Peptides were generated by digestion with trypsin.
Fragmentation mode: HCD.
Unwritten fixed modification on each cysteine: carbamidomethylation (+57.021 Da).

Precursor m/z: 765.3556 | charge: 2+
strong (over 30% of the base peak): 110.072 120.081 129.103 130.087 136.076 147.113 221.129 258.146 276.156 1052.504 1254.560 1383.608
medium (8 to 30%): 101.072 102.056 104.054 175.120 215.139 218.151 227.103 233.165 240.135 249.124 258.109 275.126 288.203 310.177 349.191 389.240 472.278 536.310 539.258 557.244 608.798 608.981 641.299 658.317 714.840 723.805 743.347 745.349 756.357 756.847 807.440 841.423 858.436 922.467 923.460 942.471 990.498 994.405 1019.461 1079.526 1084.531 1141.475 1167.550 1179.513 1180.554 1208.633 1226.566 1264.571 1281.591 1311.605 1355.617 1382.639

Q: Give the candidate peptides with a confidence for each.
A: TFNNMDRDFLEK
Certainty: 0.99

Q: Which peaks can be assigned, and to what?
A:
102.056: Imm-E
104.054: Imm-M
120.081: Imm-F
129.103: y1-H2O+
130.087: y1-NH3+
147.113: y1+
221.129: a2+
249.124: b2+
258.146: y2-H2O+
276.156: y2+
389.240: y3+
536.310: y4+
641.299: y10++
714.840: y11++
756.357: p-H2O++
756.847: p-NH3++
807.440: y6+
922.467: y7+
994.405: b8+
1141.475: b9+
1167.550: y9+
1226.566: a10+
1254.560: b10+
1264.571: y10-NH3+
1281.591: y10+
1383.608: b11+

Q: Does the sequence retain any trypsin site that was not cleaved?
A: 1 in total, after R7.